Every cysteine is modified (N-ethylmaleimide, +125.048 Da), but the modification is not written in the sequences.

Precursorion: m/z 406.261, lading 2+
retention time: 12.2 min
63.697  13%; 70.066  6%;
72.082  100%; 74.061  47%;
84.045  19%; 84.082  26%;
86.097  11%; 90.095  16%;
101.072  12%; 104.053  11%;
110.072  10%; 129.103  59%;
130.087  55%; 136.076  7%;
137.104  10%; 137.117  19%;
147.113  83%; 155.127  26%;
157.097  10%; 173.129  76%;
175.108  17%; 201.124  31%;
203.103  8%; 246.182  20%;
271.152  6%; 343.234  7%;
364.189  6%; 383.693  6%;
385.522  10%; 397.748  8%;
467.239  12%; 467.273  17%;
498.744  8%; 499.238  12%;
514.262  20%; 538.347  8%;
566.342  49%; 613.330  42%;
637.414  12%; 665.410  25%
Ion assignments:
- 147.113: y1
- 246.182: y2
- 271.152: b2
- 467.273: b4
- 566.342: b5
- 665.410: b6
- 129.103: y1-H2O
- 130.087: y1-NH3
- 538.347: a5
- 637.414: a6
- 397.748: precursor-NH3 2+
- 70.066: imm. P
- 72.082: imm. V
- 84.082: imm. K-NH3
Assignment: NRPVVVK
Estimated probability: 0.95
Chemical formula: C36H66N12O9 | Theoretical neutral mass: 810.5076 Da | Matched intensity: 51% | Bonds covered: 4 of 6 | Protein match: dolichyl-diphosphooligosaccharide--protein glycotransferase (Stt3B, Q7KN63) | Residues: 785-791 | Taxon: Drosophila melanogaster | Precursor neutral mass: 810.507 Da | Order not shown by the fragments: N1-R2, P3-V4

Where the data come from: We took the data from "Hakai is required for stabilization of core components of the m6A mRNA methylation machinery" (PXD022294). Species of origin: Drosophila melanogaster. Sample conditions: strain: S2R+; material: cells; silac mix: Hakai knockdown (heavy) vs lacZ control knockdown (light), forward. Proteolysis: trypsin. Spectra were recorded on Q Exactive Plus using HCD fragmentation.